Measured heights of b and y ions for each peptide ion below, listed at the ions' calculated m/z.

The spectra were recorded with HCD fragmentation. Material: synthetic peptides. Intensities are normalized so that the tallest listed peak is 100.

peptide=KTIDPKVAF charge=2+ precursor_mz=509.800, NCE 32
166.086 <48.4> (y1) | 230.150 <9.4> (b2) | 237.123 <43.7> (y2) | 336.192 <4.7> (y3) | 342.208 <3.1> (b6²⁺)
343.234 <3.1> (b3) | 391.742 <3.1> (b7²⁺) | 427.261 <10.9> (b8²⁺) | 458.261 <60.9> (b4) | 464.287 <4.7> (y4)
555.314 <9.4> (b5) | 561.340 <100.0> (y5) | 676.366 <12.5> (y6) | 683.409 <18.7> (b6) | 782.477 <17.2> (b7)
789.451 <14.1> (y7) | 890.498 <25.0> (y8)

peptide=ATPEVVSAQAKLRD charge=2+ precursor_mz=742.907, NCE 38
173.092 <8.0> (b2) | 270.145 <1.0> (b3) | 290.146 <7.0> (y2) | 399.187 <6.0> (b4) | 401.233 <2.0> (y7²⁺)
403.230 <9.0> (y3) | 444.749 <7.0> (y8²⁺) | 494.283 <8.0> (y9²⁺) | 498.256 <4.0> (b5) | 531.325 <7.0> (y4)
543.817 <9.0> (y10²⁺) | 602.362 <15.0> (y5) | 608.338 <4.0> (y11²⁺) | 656.865 <32.0> (y12²⁺) | 707.388 <2.0> (y13²⁺)
730.421 <19.0> (y6) | 801.458 <26.0> (y7) | 888.490 <100.0> (y8) | 987.558 <78.0> (y9) | 1086.627 <40.0> (y10)
1215.669 <16.0> (y11) | 1312.722 <19.0> (y12)

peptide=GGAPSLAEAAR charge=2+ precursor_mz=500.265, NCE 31
175.119 <7.0> (y1) | 186.087 <5.0> (b3) | 246.156 <1.0> (y2) | 283.140 <2.0> (b4) | 317.193 <4.0> (y3)
407.725 <100.0> (y8²⁺) | 443.243 <4.0> (y9²⁺) | 446.236 <10.0> (y4) | 483.256 <2.0> (b6) | 517.273 <23.0> (y5)
630.357 <17.0> (y6) | 683.336 <1.0> (b8) | 717.389 <22.0> (y7) | 814.442 <26.0> (y8)

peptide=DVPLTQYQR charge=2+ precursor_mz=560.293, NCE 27
175.119 <1.0> (y1) | 215.103 <5.0> (b2) | 312.155 <1.0> (b3) | 453.246 <100.0> (y7²⁺) | 466.241 <3.0> (y3)
594.299 <4.0> (y4) | 695.347 <21.0> (y5) | 808.431 <7.0> (y6) | 905.484 <22.0> (y7)

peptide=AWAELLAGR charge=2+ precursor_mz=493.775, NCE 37
175.119 <14.0> (y1) | 232.140 <7.0> (y2) | 258.124 <51.0> (b2) | 303.178 <17.0> (y3) | 329.161 <6.0> (b3)
416.262 <26.0> (y4) | 458.203 <2.0> (b4) | 529.346 <39.0> (y5) | 658.388 <33.0> (y6) | 729.425 <100.0> (y7)
915.505 <1.0> (y8)

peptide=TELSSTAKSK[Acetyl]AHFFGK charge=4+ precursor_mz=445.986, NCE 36
147.113 <55.0> (y1) | 204.134 <100.0> (y2) | 231.098 <92.0> (b2) | 351.203 <82.0> (y3) | 388.217 <3.0> (y10³⁺)
421.900 <5.0> (y11³⁺) | 438.740 <3.0> (y7²⁺) | 450.910 <11.0> (y12³⁺) | 479.921 <7.0> (y13³⁺) | 482.256 <15.0> (y8²⁺)
498.271 <69.0> (y4) | 546.303 <38.0> (y9²⁺) | 581.822 <35.0> (y10²⁺) | 632.346 <32.0> (y11²⁺) | 635.330 <42.0> (y5)
675.862 <24.0> (y12²⁺) | 706.367 <35.0> (y6) | 719.378 <40.0> (y13²⁺) | 818.425 <4.0> (b8) | 876.473 <27.0> (y7)
963.505 <99.0> (y8) | 1091.600 <27.0> (y9) | 1162.637 <10.0> (y10)

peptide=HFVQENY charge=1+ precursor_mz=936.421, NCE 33
182.081 <2.0> (y1) | 285.135 <100.0> (b2) | 296.124 <5.0> (y2) | 384.203 <41.0> (b3) | 425.167 <3.0> (y3)
512.262 <24.0> (b4) | 553.225 <3.0> (y4) | 641.304 <18.0> (b5) | 652.294 <2.0> (y5) | 755.347 <10.0> (b6)

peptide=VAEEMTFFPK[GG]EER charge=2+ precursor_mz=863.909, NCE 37
171.113 <34.0> (b2) | 175.119 <20.0> (y1) | 300.155 <15.0> (b3) | 304.162 <17.0> (y2) | 429.198 <11.0> (b4)
433.204 <6.0> (y3) | 460.235 <3.0> (y6²⁺) | 560.238 <2.0> (b5) | 675.342 <6.0> (y4) | 772.395 <100.0> (y5)
919.463 <63.0> (y6) | 1066.532 <56.0> (y7) | 1167.579 <66.0> (y8) | 1298.620 <30.0> (y9) | 1427.662 <14.0> (y10)
1556.705 <5.0> (y11) | 1627.742 <2.0> (y12)

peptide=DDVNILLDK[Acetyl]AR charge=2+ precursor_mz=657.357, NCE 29
175.119 <4.0> (y1) | 231.061 <12.0> (b2) | 246.156 <4.0> (y2) | 330.130 <15.0> (b3) | 416.262 <10.0> (y3)
444.173 <28.0> (b4) | 531.289 <27.0> (y4) | 557.257 <19.0> (b5) | 644.373 <53.0> (y5) | 670.341 <4.0> (b6)
757.457 <100.0> (y6) | 783.425 <1.0> (b7) | 870.541 <21.0> (y7) | 984.584 <29.0> (y8) | 1083.652 <1.0> (y9)

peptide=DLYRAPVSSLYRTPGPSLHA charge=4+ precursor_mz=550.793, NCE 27
227.114 <17.0> (y2) | 229.118 <31.0> (b2) | 262.645 <3.0> (y5²⁺) | 310.164 <14.0> (b5²⁺) | 339.682 <2.0> (y7²⁺)
340.198 <2.0> (y3) | 358.690 <38.0> (b6²⁺) | 390.206 <4.0> (y8²⁺) | 404.556 <6.0> (y11³⁺) | 408.224 <8.0> (b7²⁺)
433.567 <2.0> (y12³⁺) | 451.740 <6.0> (b8²⁺) | 462.577 <5.0> (y13³⁺) | 468.257 <7.0> (y9²⁺) | 495.256 <3.0> (b9²⁺)
524.283 <10.0> (y5) | 527.951 <4.0> (y15³⁺) | 548.283 <4.0> (b4) | 549.788 <69.0> (y10²⁺) | 581.304 <3.0> (y6)
603.664 <8.0> (y17³⁺) | 606.330 <35.0> (y11²⁺) | 619.320 <45.0> (b5) | 649.846 <46.0> (y12²⁺) | 658.018 <100.0> (y18³⁺)
658.686 <63.0> (b18³⁺) | 678.357 <6.0> (y7) | 693.362 <100.0> (y13²⁺) | 704.373 <5.0> (b19³⁺) | 711.380 <6.0> (b12²⁺)
742.896 <8.0> (y14²⁺) | 791.423 <3.0> (y15²⁺) | 815.441 <22.0> (b7) | 902.473 <5.0> (b8) | 989.505 <7.0> (b9)

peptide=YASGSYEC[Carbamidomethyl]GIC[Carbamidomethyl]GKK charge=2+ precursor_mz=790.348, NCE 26
147.113 <4.0> (y1) | 235.108 <16.0> (b2) | 332.229 <4.0> (y3) | 492.260 <14.0> (y4) | 601.271 <9.0> (y10²⁺)
629.781 <20.0> (y11²⁺) | 662.365 <10.0> (y6) | 673.297 <100.0> (y12²⁺) | 708.816 <23.0> (y13²⁺) | 758.299 <3.0> (b7)
822.396 <23.0> (y7) | 951.439 <15.0> (y8) | 1114.502 <18.0> (y9) | 1201.534 <4.0> (y10) | 1258.555 <14.0> (y11)
1345.588 <18.0> (y12)

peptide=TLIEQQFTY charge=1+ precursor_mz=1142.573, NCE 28
182.081 <4.0> (y1) | 215.139 <78.0> (b2) | 283.129 <25.0> (y2) | 328.223 <58.0> (b3) | 430.197 <8.0> (y3)
457.266 <70.0> (b4) | 558.256 <27.0> (y4) | 585.324 <69.0> (b5) | 686.314 <17.0> (y5) | 713.383 <100.0> (b6)
860.451 <68.0> (b7) | 928.441 <4.0> (y7) | 961.499 <19.0> (b8)